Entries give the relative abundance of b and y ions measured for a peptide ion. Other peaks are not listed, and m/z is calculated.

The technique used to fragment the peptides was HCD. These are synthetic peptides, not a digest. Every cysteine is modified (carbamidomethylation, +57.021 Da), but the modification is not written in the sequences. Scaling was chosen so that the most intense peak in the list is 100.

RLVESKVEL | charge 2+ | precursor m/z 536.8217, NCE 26
```
m/z 132.102 intensité 3 [y1],
m/z 261.145 intensité 17 [y2],
m/z 270.192 intensité 1 [b2],
m/z 357.219 intensité 8 [b6++],
m/z 360.213 intensité 9 [y3],
m/z 369.261 intensité 6 [b3],
m/z 406.753 intensité 34 [b7++],
m/z 471.274 intensité 100 [b8++],
m/z 488.308 intensité 2 [y4],
m/z 498.303 intensité 20 [b4],
m/z 575.340 intensité 5 [y5],
m/z 585.336 intensité 12 [b5],
m/z 704.383 intensité 1 [y6],
m/z 713.430 intensité 35 [b6],
m/z 803.451 intensité 1 [y7],
m/z 812.499 intensité 39 [b7],
m/z 916.535 intensité 1 [y8],
m/z 941.541 intensité 1 [b8]
```

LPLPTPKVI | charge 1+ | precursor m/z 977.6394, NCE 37
```
m/z 211.144 intensité 100 [b2],
m/z 324.228 intensité 26 [b3],
m/z 456.318 intensité 77 [y4],
m/z 522.329 intensité 16 [b5],
m/z 654.419 intensité 31 [y6]
```

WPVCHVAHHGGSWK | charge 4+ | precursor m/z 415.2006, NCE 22
```
m/z 147.113 intensité 2 [y1],
m/z 326.835 intensité 1 [y9+++],
m/z 336.167 intensité 10 [y6++],
m/z 340.652 intensité 1 [b5++],
m/z 372.521 intensité 1 [y10+++],
m/z 375.512 intensité 1 [b9+++],
m/z 390.187 intensité 1 [b6++],
m/z 404.696 intensité 2 [y7++],
m/z 425.865 intensité 5 [y11+++],
m/z 440.215 intensité 5 [y8++],
m/z 458.888 intensité 6 [y12+++],
m/z 477.246 intensité 1 [y4],
m/z 489.749 intensité 5 [y9++],
m/z 491.239 intensité 100 [y13+++],
m/z 494.235 intensité 2 [b8++],
m/z 504.563 intensité 4 [b13+++],
m/z 534.267 intensité 6 [y5],
m/z 558.278 intensité 3 [y10++],
m/z 638.294 intensité 11 [y11++],
m/z 663.301 intensité 2 [b12++],
m/z 671.326 intensité 2 [y6],
m/z 680.297 intensité 1 [b5],
m/z 687.828 intensité 3 [y12++],
m/z 808.385 intensité 1 [y7],
m/z 879.422 intensité 1 [y8]
```

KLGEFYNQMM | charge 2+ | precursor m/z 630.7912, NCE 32
```
m/z 150.058 intensité 71 [y1],
m/z 242.186 intensité 12 [b2],
m/z 281.099 intensité 41 [y2],
m/z 426.716 intensité 31 [b7++],
m/z 428.250 intensité 23 [b4],
m/z 490.745 intensité 21 [b8++],
m/z 575.319 intensité 68 [b5],
m/z 738.382 intensité 60 [b6],
m/z 852.425 intensité 48 [b7],
m/z 980.484 intensité 100 [b8],
m/z 1111.524 intensité 8 [b9]
```

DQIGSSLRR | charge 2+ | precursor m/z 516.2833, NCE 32
```
m/z 175.119 intensité 17 [y1],
m/z 244.093 intensité 43 [b2],
m/z 266.172 intensité 1 [y4++],
m/z 309.688 intensité 1 [y5++],
m/z 331.220 intensité 1 [y2],
m/z 338.198 intensité 3 [y6++],
m/z 357.177 intensité 2 [b3],
m/z 394.741 intensité 10 [y7++],
m/z 414.198 intensité 1 [b4],
m/z 458.770 intensité 100 [y8++],
m/z 531.336 intensité 1 [y4],
m/z 588.262 intensité 1 [b6],
m/z 618.368 intensité 1 [y5],
m/z 675.390 intensité 8 [y6],
m/z 788.474 intensité 3 [y7],
m/z 857.448 intensité 4 [b8]
```

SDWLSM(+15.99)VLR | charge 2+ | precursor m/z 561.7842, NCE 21
```
m/z 175.119 intensité 15 [y1],
m/z 203.066 intensité 11 [b2],
m/z 288.203 intensité 9 [y2],
m/z 367.715 intensité 1 [y6++],
m/z 387.271 intensité 6 [y3],
m/z 389.146 intensité 52 [b3],
m/z 460.755 intensité 81 [y7++],
m/z 502.230 intensité 24 [b4],
m/z 518.268 intensité 3 [y8++],
m/z 534.307 intensité 11 [y4],
m/z 589.262 intensité 4 [b5],
m/z 621.339 intensité 100 [y5],
m/z 734.423 intensité 52 [y6],
m/z 736.297 intensité 2 [b6],
m/z 835.365 intensité 5 [b7],
m/z 920.502 intensité 17 [y7],
m/z 948.450 intensité 7 [b8],
m/z 1035.529 intensité 1 [y8]
```

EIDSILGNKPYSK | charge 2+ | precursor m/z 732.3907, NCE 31
```
m/z 147.113 intensité 21 [y1],
m/z 234.145 intensité 20 [y2],
m/z 243.134 intensité 22 [b2],
m/z 358.161 intensité 14 [b3],
m/z 397.208 intensité 9 [y3],
m/z 397.214 intensité 9 [y7++],
m/z 445.193 intensité 32 [b4],
m/z 453.756 intensité 9 [y8++],
m/z 494.261 intensité 74 [y4],
m/z 510.298 intensité 6 [y9++],
m/z 553.814 intensité 20 [y10++],
m/z 558.277 intensité 14 [b5],
m/z 611.327 intensité 26 [y11++],
m/z 622.356 intensité 10 [y5],
m/z 667.869 intensité 8 [y12++],
m/z 671.361 intensité 5 [b6],
m/z 736.399 intensité 9 [y6],
m/z 793.420 intensité 90 [y7],
m/z 906.504 intensité 100 [y8],
m/z 1019.588 intensité 15 [y9],
m/z 1106.620 intensité 17 [y10],
m/z 1221.647 intensité 35 [y11]
```

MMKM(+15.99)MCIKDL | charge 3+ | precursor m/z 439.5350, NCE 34
```
m/z 132.102 intensité 38 [y1],
m/z 247.129 intensité 47 [y2],
m/z 263.088 intensité 6 [b2],
m/z 375.224 intensité 100 [y3],
m/z 391.183 intensité 8 [b3],
m/z 488.308 intensité 28 [y4],
m/z 527.758 intensité 34 [y8++],
m/z 538.219 intensité 12 [b4],
m/z 593.279 intensité 25 [y9++],
m/z 648.339 intensité 23 [y5],
m/z 779.379 intensité 20 [y6],
m/z 926.414 intensité 30 [y7],
m/z 942.374 intensité 4 [b7]
```

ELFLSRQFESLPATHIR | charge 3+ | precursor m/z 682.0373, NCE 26
```
m/z 175.119 intensité 7 [y1],
m/z 243.134 intensité 8 [b2],
m/z 299.177 intensité 1 [y5++],
m/z 347.703 intensité 47 [y6++],
m/z 390.202 intensité 7 [b3],
m/z 404.245 intensité 1 [y7++],
m/z 526.310 intensité 2 [y4],
m/z 575.798 intensité 2 [b9++],
m/z 597.347 intensité 8 [y5],
m/z 619.314 intensité 13 [b10++],
m/z 694.399 intensité 100 [y6],
m/z 771.413 intensité 42 [y13++],
m/z 827.955 intensité 15 [y14++],
m/z 894.516 intensité 7 [y8],
m/z 901.489 intensité 28 [y15++],
m/z 1023.558 intensité 3 [y9],
m/z 1150.589 intensité 2 [b9],
m/z 1237.621 intensité 9 [b10],
m/z 1350.705 intensité 11 [b11]
```

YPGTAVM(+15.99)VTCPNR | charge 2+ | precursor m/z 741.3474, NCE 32
```
m/z 175.119 intensité 8 [y1],
m/z 261.123 intensité 18 [b2],
m/z 318.145 intensité 18 [b3],
m/z 386.215 intensité 30 [y3],
m/z 419.193 intensité 16 [b4],
m/z 490.230 intensité 13 [b5],
m/z 496.736 intensité 4 [y8++],
m/z 546.245 intensité 27 [y4],
m/z 582.779 intensité 2 [y10++],
m/z 589.298 intensité 10 [b6],
m/z 647.293 intensité 61 [y5],
m/z 659.816 intensité 100 [y12++],
m/z 746.361 intensité 60 [y6],
m/z 835.402 intensité 2 [b8],
m/z 893.397 intensité 57 [y7],
m/z 992.465 intensité 43 [y8],
m/z 1063.502 intensité 37 [y9],
m/z 1164.550 intensité 12 [y10],
m/z 1221.571 intensité 45 [y11],
m/z 1318.624 intensité 9 [y12]
```